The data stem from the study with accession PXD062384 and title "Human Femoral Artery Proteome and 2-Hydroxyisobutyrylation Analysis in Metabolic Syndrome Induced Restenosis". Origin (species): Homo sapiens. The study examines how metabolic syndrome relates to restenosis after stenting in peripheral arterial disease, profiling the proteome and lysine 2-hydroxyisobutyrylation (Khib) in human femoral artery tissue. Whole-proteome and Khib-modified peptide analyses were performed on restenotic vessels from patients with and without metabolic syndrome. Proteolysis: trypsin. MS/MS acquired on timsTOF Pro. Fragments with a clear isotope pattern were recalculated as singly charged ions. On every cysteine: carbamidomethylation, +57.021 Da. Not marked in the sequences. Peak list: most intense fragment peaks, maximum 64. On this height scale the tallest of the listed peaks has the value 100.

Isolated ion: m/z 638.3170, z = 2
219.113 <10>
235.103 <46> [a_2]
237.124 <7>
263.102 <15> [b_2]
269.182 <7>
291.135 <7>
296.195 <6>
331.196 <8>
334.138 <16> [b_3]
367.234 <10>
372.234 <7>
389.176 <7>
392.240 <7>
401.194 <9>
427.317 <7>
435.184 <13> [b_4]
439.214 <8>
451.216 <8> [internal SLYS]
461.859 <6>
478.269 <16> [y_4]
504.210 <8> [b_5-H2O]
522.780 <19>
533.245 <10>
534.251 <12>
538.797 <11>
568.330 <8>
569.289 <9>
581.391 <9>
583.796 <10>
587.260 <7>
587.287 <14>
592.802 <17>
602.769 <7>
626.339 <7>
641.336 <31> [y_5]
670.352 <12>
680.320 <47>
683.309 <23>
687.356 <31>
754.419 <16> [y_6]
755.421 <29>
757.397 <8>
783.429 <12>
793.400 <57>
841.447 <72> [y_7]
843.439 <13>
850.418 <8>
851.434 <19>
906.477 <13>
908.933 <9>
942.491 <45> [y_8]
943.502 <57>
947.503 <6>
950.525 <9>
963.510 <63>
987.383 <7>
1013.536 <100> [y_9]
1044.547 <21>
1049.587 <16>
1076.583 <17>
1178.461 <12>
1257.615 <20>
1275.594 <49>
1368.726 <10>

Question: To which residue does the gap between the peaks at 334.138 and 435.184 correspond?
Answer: Observed 101.046, residue mass 101.048, matched to threonine (T).

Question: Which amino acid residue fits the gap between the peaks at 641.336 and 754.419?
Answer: Subtraction gives 113.083, which matches the residue mass of leucine or isoleucine (L/I) (113.084).

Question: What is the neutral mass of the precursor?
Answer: Evaluating 2 × (m/z − 1.00728) gives 1274.619 Da.

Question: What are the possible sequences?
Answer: N[+0.9840]FATSLYSMIK, 0.95

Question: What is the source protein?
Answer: Annexin A5 (ANXA5, P08758), residues 291 to 301.

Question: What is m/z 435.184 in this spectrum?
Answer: Ion: b_4. m/z: 435.184. Corresponds to the first 4 residues (NFAT), charge 1+.

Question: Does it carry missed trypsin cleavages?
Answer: None were missed.

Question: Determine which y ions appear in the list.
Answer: y4, y5, y6, y7, y8 and y9.